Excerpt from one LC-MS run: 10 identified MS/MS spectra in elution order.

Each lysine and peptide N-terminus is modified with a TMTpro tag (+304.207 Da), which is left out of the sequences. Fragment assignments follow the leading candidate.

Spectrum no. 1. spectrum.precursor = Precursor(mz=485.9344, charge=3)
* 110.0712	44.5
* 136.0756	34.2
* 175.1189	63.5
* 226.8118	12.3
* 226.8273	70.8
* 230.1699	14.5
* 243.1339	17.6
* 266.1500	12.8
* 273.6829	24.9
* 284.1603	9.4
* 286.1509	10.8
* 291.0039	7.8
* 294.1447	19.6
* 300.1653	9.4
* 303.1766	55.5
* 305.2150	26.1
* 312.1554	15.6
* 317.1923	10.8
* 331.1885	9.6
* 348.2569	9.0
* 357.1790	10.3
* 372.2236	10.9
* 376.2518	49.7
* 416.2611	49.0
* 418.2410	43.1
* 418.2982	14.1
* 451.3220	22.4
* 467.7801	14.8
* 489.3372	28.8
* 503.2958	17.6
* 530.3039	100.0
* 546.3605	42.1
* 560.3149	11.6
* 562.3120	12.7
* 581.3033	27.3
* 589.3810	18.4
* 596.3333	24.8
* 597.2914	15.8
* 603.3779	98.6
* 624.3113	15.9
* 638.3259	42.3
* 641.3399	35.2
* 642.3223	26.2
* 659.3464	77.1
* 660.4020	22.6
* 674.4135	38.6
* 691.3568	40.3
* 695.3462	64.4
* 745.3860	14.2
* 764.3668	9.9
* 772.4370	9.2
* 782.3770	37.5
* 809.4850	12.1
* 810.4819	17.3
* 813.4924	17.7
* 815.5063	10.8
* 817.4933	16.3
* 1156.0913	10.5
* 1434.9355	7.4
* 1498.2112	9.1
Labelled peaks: 175.1189 = y1 +R; 317.1923 = y3 +AA; 418.2410 = y4 +T; 581.3033 = y5 +Y; 638.3259 = y6 +G; 695.3462 = y7 +G; 782.3770 = y8 +S; 376.2518 = b1 +A; 489.3372 = b2 +L; 546.3605 = b3 +G; 603.3779 = b4 +G; 674.4135 = b5 +A; 300.1653 = y3-NH3; 764.3668 = y8-H2O; 348.2569 = a1; 136.0756 = imm Y; 305.2150 = tag ion
Peptide candidates:
1. ALGGASGGYTAAR (near certain, 99%)
Mods: only the fixed ones | Share of listed intensity explained: 39%

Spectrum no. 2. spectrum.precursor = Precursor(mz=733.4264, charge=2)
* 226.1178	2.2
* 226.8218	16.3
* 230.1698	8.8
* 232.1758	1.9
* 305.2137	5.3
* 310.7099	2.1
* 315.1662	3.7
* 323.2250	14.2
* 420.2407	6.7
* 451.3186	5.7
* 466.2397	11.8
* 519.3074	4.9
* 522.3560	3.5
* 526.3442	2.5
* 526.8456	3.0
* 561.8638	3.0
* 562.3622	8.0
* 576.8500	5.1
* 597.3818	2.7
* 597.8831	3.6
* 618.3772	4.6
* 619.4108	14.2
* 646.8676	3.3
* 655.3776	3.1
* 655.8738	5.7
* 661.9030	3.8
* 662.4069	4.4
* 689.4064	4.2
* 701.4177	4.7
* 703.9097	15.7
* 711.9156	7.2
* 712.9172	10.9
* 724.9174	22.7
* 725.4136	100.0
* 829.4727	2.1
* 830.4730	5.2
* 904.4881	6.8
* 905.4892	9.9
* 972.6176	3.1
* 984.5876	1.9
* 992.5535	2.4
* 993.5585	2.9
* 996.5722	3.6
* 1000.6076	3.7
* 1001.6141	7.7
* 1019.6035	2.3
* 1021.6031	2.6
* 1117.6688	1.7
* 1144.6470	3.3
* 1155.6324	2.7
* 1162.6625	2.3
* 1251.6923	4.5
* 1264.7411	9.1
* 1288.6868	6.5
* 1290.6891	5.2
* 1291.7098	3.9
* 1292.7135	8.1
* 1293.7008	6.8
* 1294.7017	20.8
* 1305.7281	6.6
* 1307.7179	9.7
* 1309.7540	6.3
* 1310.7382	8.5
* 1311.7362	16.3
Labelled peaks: 466.2397 = y4; 904.4881 = y8; 562.3622 = b2 +TR; 1000.6076 = b6; 972.6176 = a6; 724.9174 = prec-NH3(2+); 305.2137 = tag ion
Peptide candidates:
1. TRPVLEGSFR (very likely, 90%)
Mods: only the fixed ones | Share of listed intensity explained: 12%

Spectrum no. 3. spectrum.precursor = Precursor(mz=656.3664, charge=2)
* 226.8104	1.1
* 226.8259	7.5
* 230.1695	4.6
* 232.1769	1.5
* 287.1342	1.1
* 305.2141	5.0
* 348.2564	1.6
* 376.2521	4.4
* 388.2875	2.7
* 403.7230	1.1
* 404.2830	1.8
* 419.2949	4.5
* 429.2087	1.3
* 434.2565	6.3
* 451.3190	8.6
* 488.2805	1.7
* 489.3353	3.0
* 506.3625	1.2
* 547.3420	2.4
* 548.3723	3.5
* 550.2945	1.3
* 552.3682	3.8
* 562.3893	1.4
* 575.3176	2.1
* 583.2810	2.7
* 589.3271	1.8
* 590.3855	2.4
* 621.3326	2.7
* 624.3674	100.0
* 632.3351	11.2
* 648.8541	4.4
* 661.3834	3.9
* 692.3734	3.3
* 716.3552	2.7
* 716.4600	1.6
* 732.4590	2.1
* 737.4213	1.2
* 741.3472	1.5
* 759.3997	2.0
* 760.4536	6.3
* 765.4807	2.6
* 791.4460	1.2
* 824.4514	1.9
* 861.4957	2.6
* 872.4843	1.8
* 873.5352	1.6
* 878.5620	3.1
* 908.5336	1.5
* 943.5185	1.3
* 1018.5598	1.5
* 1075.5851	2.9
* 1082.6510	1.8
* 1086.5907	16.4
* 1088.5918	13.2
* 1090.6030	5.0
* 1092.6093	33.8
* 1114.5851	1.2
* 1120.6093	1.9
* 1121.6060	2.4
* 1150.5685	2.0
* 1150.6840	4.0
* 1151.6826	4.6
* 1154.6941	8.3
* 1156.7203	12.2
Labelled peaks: 488.2805 = y4; 575.3176 = y5 +S; 376.2521 = b1 +A; 489.3353 = b2 +L; 590.3855 = b3 +T; 737.4213 = b4 +M(+15.99); 824.4514 = b5 +S; 287.1342 = y2-NH3; 759.3997 = y7-CH4SO; 872.4843 = y8-CH4SO; 760.4536 = b5-CH4SO; 873.5352 = b6-CH4SO; 348.2564 = a1; 562.3893 = a3; 624.3674 = prec-CH4SO(2+); 305.2141 = tag ion
Peptide candidates:
1. ALTM(+15.99)SLAER (very likely, 90%)
Mods: oxidation on M4 | Share of listed intensity explained: 39%

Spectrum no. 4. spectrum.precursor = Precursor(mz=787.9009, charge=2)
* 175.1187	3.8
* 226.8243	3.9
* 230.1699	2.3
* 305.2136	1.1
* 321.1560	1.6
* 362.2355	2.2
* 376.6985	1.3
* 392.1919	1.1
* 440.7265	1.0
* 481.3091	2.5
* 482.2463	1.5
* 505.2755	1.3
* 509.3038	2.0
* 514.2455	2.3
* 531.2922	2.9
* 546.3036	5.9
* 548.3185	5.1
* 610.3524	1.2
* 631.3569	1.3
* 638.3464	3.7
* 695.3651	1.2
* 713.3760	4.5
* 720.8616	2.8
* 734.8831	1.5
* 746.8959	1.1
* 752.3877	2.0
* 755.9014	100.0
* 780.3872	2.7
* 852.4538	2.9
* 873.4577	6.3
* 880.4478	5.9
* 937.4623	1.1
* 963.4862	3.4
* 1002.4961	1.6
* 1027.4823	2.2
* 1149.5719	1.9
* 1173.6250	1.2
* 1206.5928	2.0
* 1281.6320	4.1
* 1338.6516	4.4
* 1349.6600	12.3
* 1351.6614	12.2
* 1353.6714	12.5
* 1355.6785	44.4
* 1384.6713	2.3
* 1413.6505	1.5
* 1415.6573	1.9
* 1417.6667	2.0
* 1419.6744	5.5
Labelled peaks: 175.1187 = y1 +R; 548.3185 = y4 +PLY; 937.4623 = y8; 362.2355 = b1 +G; 509.3038 = b2 +F; 638.3464 = b3 +E; 695.3651 = b4 +G; 752.3877 = b5 +G; 880.4478 = b6 +Q; 1027.4823 = b7 +M(+15.99); 321.1560 = y2-NH3; 531.2922 = y4-NH3; 631.3569 = y5-CH4SO; 873.4577 = y8-CH4SO; 1002.4961 = y9-CH4SO; 1149.5719 = y10-CH4SO; 963.4862 = b7-CH4SO; 1173.6250 = b9-CH4SO; 481.3091 = a2; 610.3524 = a3; 852.4538 = a6; 755.9014 = prec-CH4SO(2+); 305.2136 = tag ion
Peptide candidates:
1. GFEGGQM(+15.99)PLYR (very likely, 90%)
Mods: oxidation on M7 | Share of listed intensity explained: 53%

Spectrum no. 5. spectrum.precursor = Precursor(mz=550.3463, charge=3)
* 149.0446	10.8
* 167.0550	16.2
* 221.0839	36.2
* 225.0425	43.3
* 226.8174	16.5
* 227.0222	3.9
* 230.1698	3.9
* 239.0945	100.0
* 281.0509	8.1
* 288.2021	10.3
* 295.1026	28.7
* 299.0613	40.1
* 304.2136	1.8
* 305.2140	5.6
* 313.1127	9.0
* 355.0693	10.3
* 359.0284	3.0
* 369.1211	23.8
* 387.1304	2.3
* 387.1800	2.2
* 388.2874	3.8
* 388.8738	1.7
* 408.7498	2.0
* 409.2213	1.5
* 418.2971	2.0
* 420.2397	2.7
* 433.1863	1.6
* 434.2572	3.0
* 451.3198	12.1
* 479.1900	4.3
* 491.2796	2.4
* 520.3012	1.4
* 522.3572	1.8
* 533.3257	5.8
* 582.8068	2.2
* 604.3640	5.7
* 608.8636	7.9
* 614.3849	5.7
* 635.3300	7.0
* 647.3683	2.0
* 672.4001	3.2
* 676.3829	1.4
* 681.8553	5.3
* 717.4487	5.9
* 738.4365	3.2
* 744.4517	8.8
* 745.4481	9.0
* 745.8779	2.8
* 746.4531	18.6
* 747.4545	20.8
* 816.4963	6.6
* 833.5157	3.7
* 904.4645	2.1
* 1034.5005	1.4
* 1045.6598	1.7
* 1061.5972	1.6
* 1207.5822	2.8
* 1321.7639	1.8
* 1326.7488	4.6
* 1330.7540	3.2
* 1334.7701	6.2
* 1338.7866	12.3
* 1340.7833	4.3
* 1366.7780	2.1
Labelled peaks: 451.3198 = y1 +K; 304.2136 = y2(2+) +R; 833.5157 = y4 +PE; 1045.6598 = y6 +LV; 491.2796 = b2 +GE; 604.3640 = b3 +L; 717.4487 = b4 +L; 816.4963 = y4-NH3; 408.7498 = y4-NH3(2+); 305.2140 = tag ion
Peptide candidates:
1. GELLVPERK (very likely, 90%)
Mods: only the fixed ones | Share of listed intensity explained: 8%

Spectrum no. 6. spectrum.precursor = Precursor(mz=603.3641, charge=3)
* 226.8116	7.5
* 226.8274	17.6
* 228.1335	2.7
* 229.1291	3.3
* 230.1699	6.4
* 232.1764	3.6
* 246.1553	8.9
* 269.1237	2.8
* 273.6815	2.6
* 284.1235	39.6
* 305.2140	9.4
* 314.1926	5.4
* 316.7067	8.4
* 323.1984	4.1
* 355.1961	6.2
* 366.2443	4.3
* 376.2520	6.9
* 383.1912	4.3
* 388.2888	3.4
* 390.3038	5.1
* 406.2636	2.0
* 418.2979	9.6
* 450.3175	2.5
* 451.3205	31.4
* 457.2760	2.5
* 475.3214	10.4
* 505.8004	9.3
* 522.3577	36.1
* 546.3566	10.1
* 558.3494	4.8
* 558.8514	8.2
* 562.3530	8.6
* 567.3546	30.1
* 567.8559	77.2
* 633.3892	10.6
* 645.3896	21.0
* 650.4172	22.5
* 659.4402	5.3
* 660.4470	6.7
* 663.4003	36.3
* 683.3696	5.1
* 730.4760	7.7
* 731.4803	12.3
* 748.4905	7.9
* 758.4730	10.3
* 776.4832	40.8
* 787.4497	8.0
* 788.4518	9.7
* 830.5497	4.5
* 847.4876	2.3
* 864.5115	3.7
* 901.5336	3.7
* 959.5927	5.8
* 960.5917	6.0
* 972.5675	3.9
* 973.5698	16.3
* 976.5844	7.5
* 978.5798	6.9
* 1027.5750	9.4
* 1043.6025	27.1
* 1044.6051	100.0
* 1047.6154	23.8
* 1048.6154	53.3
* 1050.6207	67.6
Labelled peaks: 451.3205 = y1 +K; 522.3577 = y2 +A; 650.4172 = y3 +Q; 864.5115 = y5 +DV; 376.2520 = b1 +A; 475.3214 = b2 +V; 562.3530 = b3 +S; 663.4003 = b4 +T; 776.4832 = b5 +L; 633.3892 = y3-NH3; 847.4876 = y5-NH3; 645.3896 = b4-H2O; 758.4730 = b5-H2O; 748.4905 = a5; 284.1235 = internal-PAD; 383.1912 = internal-PADV; 305.2140 = tag ion
Peptide candidates:
1. AVSTLPADVQAK (near certain, 99%)
Mods: only the fixed ones | Share of listed intensity explained: 32%

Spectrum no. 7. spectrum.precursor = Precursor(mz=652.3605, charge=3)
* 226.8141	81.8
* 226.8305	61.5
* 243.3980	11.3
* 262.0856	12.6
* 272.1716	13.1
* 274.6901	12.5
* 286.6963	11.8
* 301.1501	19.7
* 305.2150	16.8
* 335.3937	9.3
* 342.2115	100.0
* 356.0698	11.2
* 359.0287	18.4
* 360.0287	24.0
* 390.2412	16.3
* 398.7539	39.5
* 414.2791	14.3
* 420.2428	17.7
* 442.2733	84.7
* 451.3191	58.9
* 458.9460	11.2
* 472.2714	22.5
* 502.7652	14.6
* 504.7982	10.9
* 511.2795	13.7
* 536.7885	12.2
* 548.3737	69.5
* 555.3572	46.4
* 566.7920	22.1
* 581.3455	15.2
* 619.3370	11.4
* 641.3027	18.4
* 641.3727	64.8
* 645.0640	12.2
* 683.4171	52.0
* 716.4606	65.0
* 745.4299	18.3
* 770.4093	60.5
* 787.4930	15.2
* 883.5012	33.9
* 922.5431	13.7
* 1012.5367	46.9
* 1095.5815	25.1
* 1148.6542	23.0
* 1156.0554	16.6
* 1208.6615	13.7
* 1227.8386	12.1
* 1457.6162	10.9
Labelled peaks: 272.1716 = y2 +PR; 641.3727 = y6; 770.4093 = y7 +E; 883.5012 = y8 +L; 1012.5367 = y9 +E; 442.2733 = b1 +H; 555.3572 = b2 +L; 683.4171 = b3 +Q; 342.2115 = b3(2+); 398.7539 = b4(2+) +I; 472.2714 = b5(2+) +M(+15.99); 536.7885 = b6(2+) +E; 1095.5815 = y10-CH4SO; 1208.6615 = y11-CH4SO; 390.2412 = b4-NH3(2+); 414.2791 = a1; 305.2150 = tag ion
Peptide candidates:
1. HLQIM(+15.99)ELEGAQLPR (near certain, 99%)
Mods: oxidation on M5 | Share of listed intensity explained: 48%

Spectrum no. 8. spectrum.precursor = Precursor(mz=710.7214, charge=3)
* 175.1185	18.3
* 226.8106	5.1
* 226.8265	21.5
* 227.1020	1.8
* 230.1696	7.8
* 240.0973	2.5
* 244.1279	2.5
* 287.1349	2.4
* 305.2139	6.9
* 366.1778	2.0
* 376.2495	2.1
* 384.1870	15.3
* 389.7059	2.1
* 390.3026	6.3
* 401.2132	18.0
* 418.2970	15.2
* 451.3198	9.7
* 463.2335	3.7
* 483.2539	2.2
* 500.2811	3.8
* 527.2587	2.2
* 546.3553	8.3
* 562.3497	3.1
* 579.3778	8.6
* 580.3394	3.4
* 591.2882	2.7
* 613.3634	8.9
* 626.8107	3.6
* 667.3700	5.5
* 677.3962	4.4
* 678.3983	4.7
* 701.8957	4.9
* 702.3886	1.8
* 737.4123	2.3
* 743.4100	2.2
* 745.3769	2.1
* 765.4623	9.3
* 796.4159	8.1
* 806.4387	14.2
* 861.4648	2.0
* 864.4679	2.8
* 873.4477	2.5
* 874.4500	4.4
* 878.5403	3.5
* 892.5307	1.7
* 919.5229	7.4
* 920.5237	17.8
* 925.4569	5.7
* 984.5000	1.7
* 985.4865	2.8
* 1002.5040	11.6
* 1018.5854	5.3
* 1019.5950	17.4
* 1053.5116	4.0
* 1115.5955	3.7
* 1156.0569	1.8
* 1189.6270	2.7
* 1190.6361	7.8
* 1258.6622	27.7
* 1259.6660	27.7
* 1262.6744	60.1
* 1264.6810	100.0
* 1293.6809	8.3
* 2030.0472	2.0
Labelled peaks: 451.3198 = y1 +K; 579.3778 = y2 +Q; 765.4623 = y3 +W; 878.5403 = y4 +I; 376.2495 = b1 +A; 580.3394 = b3 +GF; 667.3700 = b4 +S; 796.4159 = b5 +E; 925.4569 = b6 +E; 1053.5116 = b7 +Q; 562.3497 = y2-NH3; 305.2139 = tag ion
Peptide candidates:
1. AGFSEEQQAIWQK (very likely, 90%)
Mods: only the fixed ones | Share of listed intensity explained: 12%
Looks chimeric with: LQMELVPER, 2+, precursor 709.90. Ions: 175.1185 = y1; 401.2132 = y3; 500.2811 = y4; 546.3553 = b2; 613.3634 = y5; 677.3962 = b3; 806.4387 = b4; 873.4477 = y7; 919.5229 = b5; 1018.5854 = b6

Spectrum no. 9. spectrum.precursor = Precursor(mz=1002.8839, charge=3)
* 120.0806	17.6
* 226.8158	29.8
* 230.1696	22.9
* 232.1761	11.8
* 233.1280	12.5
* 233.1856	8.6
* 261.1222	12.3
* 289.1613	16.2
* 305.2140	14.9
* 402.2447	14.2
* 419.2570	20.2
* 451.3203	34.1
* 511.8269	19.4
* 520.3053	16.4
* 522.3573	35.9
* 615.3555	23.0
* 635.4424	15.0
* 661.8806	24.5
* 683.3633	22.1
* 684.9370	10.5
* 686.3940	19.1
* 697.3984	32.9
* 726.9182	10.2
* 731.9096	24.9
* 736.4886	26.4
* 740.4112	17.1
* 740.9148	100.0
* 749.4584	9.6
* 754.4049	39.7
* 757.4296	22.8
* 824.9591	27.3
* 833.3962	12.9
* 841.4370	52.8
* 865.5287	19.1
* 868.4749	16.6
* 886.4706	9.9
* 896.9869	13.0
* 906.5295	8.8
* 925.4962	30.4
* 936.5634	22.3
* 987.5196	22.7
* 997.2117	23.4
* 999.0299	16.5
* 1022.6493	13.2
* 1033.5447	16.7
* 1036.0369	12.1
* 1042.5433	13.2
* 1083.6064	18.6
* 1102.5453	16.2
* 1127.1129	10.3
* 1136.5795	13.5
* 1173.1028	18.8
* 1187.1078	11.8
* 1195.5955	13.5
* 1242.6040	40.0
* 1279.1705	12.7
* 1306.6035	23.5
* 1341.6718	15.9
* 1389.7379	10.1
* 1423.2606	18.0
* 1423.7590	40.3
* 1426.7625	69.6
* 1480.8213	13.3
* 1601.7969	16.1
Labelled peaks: 451.3203 = y1 +K; 522.3573 = y2 +A; 635.4424 = y3 +L; 736.4886 = y4 +T; 865.5287 = y5 +E; 936.5634 = y6 +A; 684.9370 = y7(2+) +K; 749.4584 = y8(2+) +E; 906.5295 = y10(2+) +WQ; 1083.6064 = y13(2+) +PEQ; 1127.1129 = y14(2+) +S; 419.2570 = b1 +N; 520.3053 = b2 +T; 683.3633 = b3 +Y; 754.4049 = b4 +A; 841.4370 = b5 +S; 1195.5955 = b8 +PEQ; 1036.0369 = b12(2+); 997.2117 = prec-NH3(3+); 305.2140 = tag ion
Peptide candidates:
1. NTYASPEQWQEKAETLAK (near certain, 99%)
Mods: only the fixed ones | Share of listed intensity explained: 31%

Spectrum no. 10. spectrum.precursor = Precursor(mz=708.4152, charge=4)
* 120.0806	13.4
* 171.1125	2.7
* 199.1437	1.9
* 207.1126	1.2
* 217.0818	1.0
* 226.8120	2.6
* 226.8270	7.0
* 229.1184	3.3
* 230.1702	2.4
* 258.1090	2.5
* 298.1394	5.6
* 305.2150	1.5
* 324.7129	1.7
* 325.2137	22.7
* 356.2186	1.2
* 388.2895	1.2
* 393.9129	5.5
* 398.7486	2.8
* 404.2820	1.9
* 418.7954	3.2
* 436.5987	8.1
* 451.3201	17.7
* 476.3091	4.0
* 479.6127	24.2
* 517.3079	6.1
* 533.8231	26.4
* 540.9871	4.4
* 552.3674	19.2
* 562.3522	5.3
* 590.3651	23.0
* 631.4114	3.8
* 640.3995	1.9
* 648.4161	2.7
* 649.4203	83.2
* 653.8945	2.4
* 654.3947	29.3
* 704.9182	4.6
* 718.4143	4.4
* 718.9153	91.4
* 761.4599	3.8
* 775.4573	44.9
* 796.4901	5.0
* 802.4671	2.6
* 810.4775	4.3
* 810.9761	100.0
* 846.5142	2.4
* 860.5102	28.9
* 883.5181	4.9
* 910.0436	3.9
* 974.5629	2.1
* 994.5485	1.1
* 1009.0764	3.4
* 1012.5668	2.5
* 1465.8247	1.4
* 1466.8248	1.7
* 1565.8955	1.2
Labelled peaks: 451.3201 = y1 +K; 552.3674 = y2 +T; 649.4203 = y3 +P; 325.2137 = y3(2+); 796.4901 = y4 +F; 398.7486 = y4(2+); 883.5181 = y5 +S; 1012.5668 = y6 +E; 404.2820 = b1 +V; 418.7954 = b2(2+) +K; 476.3091 = b3(2+) +D; 533.8231 = b4(2+) +D; 590.3651 = b5(2+) +L; 654.3947 = b6(2+) +Q; 718.9153 = b7(2+) +E; 775.4573 = b8(2+) +L; 810.9761 = b9(2+) +A; 860.5102 = b10(2+) +V; 910.0436 = b11(2+) +V; 974.5629 = b12(2+) +E; 631.4114 = y3-H2O; 994.5485 = y6-H2O; 802.4671 = b9-NH3(2+); 1009.0764 = b13-H2O(2+); 171.1125 = internal-AV; 199.1437 = internal-VV; 217.0818 = internal-ES; 229.1184 = internal-DL; 258.1090 = internal-QE; 120.0806 = imm F; 305.2150 = tag ion
Peptide candidates:
1. VKDDLQELAVVESFPTK (near certain, 99%)
Mods: only the fixed ones | Share of listed intensity explained: 84%

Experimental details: The proteins underwent trypsin digestion. Instrument for these spectra: Orbitrap Fusion Lumos.